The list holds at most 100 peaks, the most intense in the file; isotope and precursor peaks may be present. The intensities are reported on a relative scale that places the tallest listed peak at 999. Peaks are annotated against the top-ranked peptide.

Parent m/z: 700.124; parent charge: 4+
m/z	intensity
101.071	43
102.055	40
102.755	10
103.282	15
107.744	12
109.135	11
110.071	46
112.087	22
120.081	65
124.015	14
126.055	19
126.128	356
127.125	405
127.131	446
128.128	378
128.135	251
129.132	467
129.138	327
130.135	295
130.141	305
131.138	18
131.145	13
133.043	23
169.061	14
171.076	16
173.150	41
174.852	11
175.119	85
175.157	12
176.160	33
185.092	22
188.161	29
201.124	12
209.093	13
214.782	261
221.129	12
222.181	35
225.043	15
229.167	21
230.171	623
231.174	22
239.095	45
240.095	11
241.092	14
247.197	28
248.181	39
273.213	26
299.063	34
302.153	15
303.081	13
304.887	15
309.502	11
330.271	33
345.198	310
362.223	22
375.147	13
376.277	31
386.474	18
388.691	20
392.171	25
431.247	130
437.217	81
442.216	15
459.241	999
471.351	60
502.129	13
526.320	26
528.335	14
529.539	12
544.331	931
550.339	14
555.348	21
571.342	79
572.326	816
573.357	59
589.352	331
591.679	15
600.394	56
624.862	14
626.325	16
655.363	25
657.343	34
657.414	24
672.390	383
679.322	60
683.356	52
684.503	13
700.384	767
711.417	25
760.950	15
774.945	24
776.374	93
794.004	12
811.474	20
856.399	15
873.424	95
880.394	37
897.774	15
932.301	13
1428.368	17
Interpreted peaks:
ion	m/z
y1	175.119
y3	392.171
y6	679.322
y7	776.374
y7 2+	388.691
y8	873.424
y8 2+	437.217
b2	471.351
b3	600.394
b4	657.414
b10 2+	774.945
y3-NH3	375.147
y8-NH3	856.399
a1	330.271
imm Q	101.071
imm E	102.055
imm R-NH3	112.087
imm F	120.081
imm C(cam)	133.043
cleaved tag	230.171
reporter	126.128
reporter	127.125
reporter	127.131
reporter	128.128
reporter	128.135
reporter	129.132
reporter	129.138
reporter	130.135
reporter	130.141
reporter	131.138
reporter	131.145
cleaved tag M+1	231.174
ID: K[TMT6plex]LEGC[Carbamidomethyl]TSSK[TMT6plex]VTFQPPSSIGC[Carbamidomethyl]R
Certainty: 0.50
Not ruled out: [TMT6plex]-KLEGC[Carbamidomethyl]TSSK[TMT6plex]VTFQPPSSIGC[Carbamidomethyl]R (0.40)
From protein: Shootin-1 (SHTN1, A0MZ66)
Neutral mass: 2796.467 Da

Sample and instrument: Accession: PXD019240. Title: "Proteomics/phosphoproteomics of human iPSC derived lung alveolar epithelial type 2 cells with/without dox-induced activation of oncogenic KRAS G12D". Sample species: Homo sapiens. Sample conditions: strain: iPSC line with NKX2-1 GFP and SFTPC tdTomato reporters; material: iPSC-derived alveolar epithelial type 2 cells; genotype: doxycycline-inducible KRAS G12D in AAVS1; extract: whole proteome; tmt mix: doxycycline vs vehicle. Digest: trypsin. The data come from Q Exactive HF-X. The software merged each recognised isotope cluster into one peak at charge 1.